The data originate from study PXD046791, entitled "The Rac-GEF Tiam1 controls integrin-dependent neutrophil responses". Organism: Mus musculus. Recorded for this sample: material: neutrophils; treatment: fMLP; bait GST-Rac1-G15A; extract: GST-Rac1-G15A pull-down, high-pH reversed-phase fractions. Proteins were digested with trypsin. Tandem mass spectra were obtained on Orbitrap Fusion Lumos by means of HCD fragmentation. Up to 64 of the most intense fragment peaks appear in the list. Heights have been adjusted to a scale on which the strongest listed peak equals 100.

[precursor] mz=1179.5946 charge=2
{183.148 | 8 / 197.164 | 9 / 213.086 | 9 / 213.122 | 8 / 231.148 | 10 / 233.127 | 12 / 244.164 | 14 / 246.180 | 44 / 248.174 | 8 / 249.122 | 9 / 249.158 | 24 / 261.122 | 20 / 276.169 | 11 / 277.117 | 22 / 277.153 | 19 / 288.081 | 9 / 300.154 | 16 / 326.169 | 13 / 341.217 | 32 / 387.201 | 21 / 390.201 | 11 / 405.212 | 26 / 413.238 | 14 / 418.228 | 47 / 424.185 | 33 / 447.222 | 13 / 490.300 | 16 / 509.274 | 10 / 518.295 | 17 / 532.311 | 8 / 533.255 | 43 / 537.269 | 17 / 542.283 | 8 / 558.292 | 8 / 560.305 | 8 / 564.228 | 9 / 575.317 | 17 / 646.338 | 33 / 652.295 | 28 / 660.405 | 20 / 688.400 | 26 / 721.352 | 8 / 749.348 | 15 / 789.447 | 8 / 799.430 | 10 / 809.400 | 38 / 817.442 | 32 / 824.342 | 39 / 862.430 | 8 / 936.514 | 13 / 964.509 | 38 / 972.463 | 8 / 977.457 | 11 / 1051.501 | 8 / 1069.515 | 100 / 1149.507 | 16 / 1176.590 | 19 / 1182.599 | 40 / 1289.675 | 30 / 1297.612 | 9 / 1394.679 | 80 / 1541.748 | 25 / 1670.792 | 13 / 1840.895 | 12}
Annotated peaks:
246.180  y2 +VK
418.228  y4 +GD
533.255  y5 +D
646.338  y6 +I
809.400  y7 +Y
972.463  y8 +Y
1069.515  y9 +P
1182.599  y10 +L
1394.679  y12 +PN[Deamidated]
1541.748  y13 +F
1670.792  y14 +E
1840.895  y16 +GL
276.169  b2 +KF
405.212  b3 +E
518.295  b4 +L
575.317  b5 +G
688.400  b6 +L
817.442  b7 +E
964.509  b8 +F
1176.590  b10 +PN[Deamidated]
1289.675  b11 +L
1051.501  y9-H2O
387.201  b3-H2O
558.292  b5-NH3
799.430  b7-H2O
248.174  a2
490.300  a4
660.405  a6
789.447  a7
936.514  a8
213.086  int(PN[Deamidated])
233.127  int(PY-CO)
249.122  int(FE-CO)
249.158  int(YI-CO)
261.122  int(PY)
277.117  int(FE)
277.153  int(YI)
288.081  int(DGD)
300.154  int(ELG)
326.169  int(PN[Deamidated]L)
390.201  int(FEL)
413.238  int(ELGL)
424.185  int(PYY)
447.222  int(FELG)
537.269  int(LPYY)
652.295  int(PYYID)
749.348  int(PN[Deamidated]LPYY)
Leading candidate: KFELGLEFPN[Deamidated]LPYYIDGDVK
Estimated confidence: 99%
Not ruled out: none close
Elemental formula: C113H164N22O33
Mass error: -3.6 ppm
Share of listed intensity explained: 84%
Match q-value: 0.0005
Protein's organism: Schistosoma japonicum
Precursor neutral mass: 2357.175 Da
Order not fixed by the main ion series: K1-F2, P9-N10, G17-D18, V19-K20